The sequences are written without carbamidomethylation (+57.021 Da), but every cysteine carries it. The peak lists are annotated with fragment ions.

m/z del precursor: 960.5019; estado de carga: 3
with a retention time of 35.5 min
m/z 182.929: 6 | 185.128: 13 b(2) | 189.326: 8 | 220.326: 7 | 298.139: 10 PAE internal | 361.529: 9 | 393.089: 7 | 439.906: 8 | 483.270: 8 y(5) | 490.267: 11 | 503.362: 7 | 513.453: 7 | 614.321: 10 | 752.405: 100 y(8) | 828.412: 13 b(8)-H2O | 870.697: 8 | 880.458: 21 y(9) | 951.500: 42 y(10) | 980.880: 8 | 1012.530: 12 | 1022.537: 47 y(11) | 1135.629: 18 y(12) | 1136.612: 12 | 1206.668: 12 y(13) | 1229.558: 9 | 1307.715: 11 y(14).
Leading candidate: LAEGFVQTAPAEKETTAIAAQPATGGPPR
Chance of being right: 90%
Not ruled out: none
Modified residues: none
Elemental formula: C126H203N35O42
Theoretical neutral mass: 2878.4825 Da
Bonds covered: 9 of 28
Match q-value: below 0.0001
Precursor neutral mass: 2878.484 Da

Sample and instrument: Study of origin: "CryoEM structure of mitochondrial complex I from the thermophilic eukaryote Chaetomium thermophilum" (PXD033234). The origin of the sample is Thermochaetoides thermophila. Sample details: material: purified mitochondrial complex I. Digestion protease: trypsin. Acquired on Orbitrap Fusion Lumos with HCD.